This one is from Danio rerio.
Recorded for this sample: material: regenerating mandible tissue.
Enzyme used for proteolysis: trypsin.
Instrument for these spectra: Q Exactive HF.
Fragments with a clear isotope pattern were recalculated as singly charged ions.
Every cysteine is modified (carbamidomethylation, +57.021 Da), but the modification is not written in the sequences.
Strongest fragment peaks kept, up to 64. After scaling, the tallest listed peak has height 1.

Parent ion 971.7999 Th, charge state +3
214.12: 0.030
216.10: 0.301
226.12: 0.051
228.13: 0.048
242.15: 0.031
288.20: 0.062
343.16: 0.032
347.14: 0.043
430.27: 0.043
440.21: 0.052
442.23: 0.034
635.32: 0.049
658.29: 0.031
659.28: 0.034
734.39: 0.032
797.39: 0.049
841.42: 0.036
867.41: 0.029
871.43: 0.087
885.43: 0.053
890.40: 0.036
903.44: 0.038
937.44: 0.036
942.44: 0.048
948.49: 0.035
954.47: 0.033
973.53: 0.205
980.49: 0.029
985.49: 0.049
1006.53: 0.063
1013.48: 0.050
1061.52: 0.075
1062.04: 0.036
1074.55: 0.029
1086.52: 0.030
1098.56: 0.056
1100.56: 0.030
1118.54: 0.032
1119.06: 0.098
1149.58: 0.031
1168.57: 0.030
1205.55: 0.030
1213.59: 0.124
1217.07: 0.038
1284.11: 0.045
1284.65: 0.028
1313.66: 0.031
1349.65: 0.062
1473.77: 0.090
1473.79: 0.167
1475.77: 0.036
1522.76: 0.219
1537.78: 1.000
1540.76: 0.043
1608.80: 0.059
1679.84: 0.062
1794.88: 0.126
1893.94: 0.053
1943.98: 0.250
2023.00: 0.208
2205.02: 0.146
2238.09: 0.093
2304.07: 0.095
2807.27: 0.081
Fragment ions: 288.20 y(2); 635.32 y(5); 734.39 y(6); 985.49 y(8); 1098.56 y(9); 1213.59 y(10); 1537.78 y(13); 1608.80 y(14); 1679.84 y(15); 1794.88 y(16); 1893.94 y(17); 2023.00 y(18); 1061.52 y(19)++; 1119.06 y(20)++; 1168.57 y(21)++; 1284.11 y(24)++; 1349.65 y(25)++; 216.10 b(2); 347.14 b(3); 1473.77 y(13)-CH4SO; 659.28 b(7)-H2O; 226.12 internal-PQ; 228.13 internal-QV; 343.16 internal-QVD; 440.21 internal-PQVD; 442.23 internal-VDLN
Hits:
1. SQMSGSVN(deam)VEVDAAPQVDLNHVM(ox)AEIR (prob. 75%)
2. SQMSGSVNVEVDAAPQVDLNHVM(ox)AEIR isolated at M+1 (prob. 15%)
The 1 Da shift has two readings: isotope or deamidation.
Source protein: Keratin 15 (krt15, B0UYS0)